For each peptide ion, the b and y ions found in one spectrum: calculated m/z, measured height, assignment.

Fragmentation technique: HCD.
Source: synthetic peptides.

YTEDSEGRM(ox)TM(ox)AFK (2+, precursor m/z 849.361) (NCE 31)
147.1128 98 y1
265.1183 79 b2
294.1812 100 y2
365.2183 59 y3
509.1878 31 b4
595.2706 52 y10^2
652.7841 50 y11^2
667.2554 31 b11^2
702.7739 33 b12^2
717.3054 34 y12^2
767.8292 27 y13^2
938.3850 33 b8
973.4594 33 y8
1404.5406 27 b12

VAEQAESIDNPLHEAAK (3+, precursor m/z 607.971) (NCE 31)
147.1128 39 y1
171.1128 100 b2
218.1499 19 y2
289.1870 9 y3
300.1554 21 b3
383.2163 31 y7^2
418.2296 66 y4
440.2378 23 y8^2
497.7513 21 y9^2
554.2933 10 y10^2
555.2885 40 y5
597.8093 40 y11^2
662.3306 35 y12^2
668.3726 11 y6
697.8492 88 y13^2
761.8784 30 y14^2
765.4254 60 y7
826.3997 55 y15^2
861.9183 52 y16^2
879.4683 21 y8
943.4367 16 b9
994.4952 50 y9
1107.5793 15 y10
1194.6113 21 y11
1394.6910 13 y13

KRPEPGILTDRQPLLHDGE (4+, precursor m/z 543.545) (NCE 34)
148.0604 20 y1
191.6317 1 b3^2
205.0819 6 y2
256.1530 10 b4^2
285.2033 11 b2
304.6794 12 b5^2
320.1089 6 y3
333.1901 31 b6^2
382.2561 2 b3
389.7321 34 b7^2
390.6980 3 y7^2
421.9105 1 b11^3
446.2742 6 b8^2
457.1678 69 y4
464.5966 6 b12^3
496.7980 1 b9^2
496.9476 1 b13^3
511.2987 43 b4
532.7778 14 y9^2
534.6423 1 b14^3
554.2933 10 y15^3
570.2518 22 y5
590.2913 17 y10^2
597.3075 2 y16^3
640.8151 94 y11^2
656.3655 4 b17^3
665.3729 83 b6
675.3727 3 b18^3
681.6921 6 y18^3
696.3913 13 b12^2
697.3572 100 y12^2
753.8992 11 y13^2
778.4570 33 b7
780.3887 13 y7
782.4099 17 y14^2
801.4597 6 b14^2
830.9363 7 y15^2
858.0018 8 b15^2
1064.5483 1 y9
1179.5753 1 y10
1280.6229 1 y11

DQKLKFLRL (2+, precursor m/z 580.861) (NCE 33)
132.1019 8 y1
244.0928 31 b2
288.2030 10 y2
372.1878 8 b3
459.3184 37 y7^2
485.2718 19 b4
523.3477 34 y8^2
548.3555 47 y4
676.4504 100 y5
789.5345 95 y6
917.6295 36 y7

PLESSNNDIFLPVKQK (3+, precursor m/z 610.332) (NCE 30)
147.1128 5 y1
211.1441 19 b2
275.1714 7 y2
300.1974 18 y5^2
340.1867 13 b3
356.7394 6 y6^2
403.2664 14 y3
427.2187 7 b4
430.2737 5 y7^2
486.8157 3 y8^2
502.3347 3 y4
514.2507 3 b5
544.3292 2 y9^2
599.3875 100 y5
628.2937 7 b6
658.3721 4 y11^2
701.8881 4 y12^2
712.4716 25 y6
742.3366 5 b7
745.4041 12 y13^2
809.9254 26 y14^2
841.9410 2 b15^2
857.3635 56 b8
859.5400 48 y7
866.4674 14 y15^2
970.4476 14 b9
972.6241 6 y8
1087.6510 2 y9
1117.5160 7 b10
1230.6001 1 b11

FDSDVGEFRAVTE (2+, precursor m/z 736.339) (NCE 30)
148.0604 13 y1
249.1081 42 y2
263.1026 50 b2
348.1765 1 y3
350.1347 10 b3
465.1616 34 b4
504.2614 1 y9^2
527.2354 1 b9^2
562.7540 2 b10^2
564.2300 6 b5
575.3148 10 y5
621.2515 1 b6
662.8044 1 y12^2
662.8120 1 b12^2
722.3832 28 y6
750.2941 1 b7
851.4258 10 y7
908.4472 100 y8
1007.5156 23 y9
1053.4636 3 b9
1122.5426 11 y10
1124.5007 5 b10
1209.5746 21 y11
1223.5691 12 b11
1324.6016 8 y12
1324.6168 8 b12

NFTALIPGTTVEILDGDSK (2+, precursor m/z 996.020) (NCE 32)
147.1128 3 y1
234.1448 2 y2
262.1186 14 b2
363.1663 6 b3
406.1932 5 y4
434.2034 17 b4
521.2202 3 y5
547.2875 22 b5
634.3043 10 y6
660.3715 6 b6
666.3381 3 y13^2
722.8801 1 y14^2
747.3883 8 y7
876.4309 8 y8
975.4993 4 y9
1076.5470 3 y10
1177.5947 2 y11
1234.6161 5 y12
1331.6689 100 y13
1444.7529 10 y14
1557.8370 4 y15
1628.8741 2 y16
1729.9219 2 y17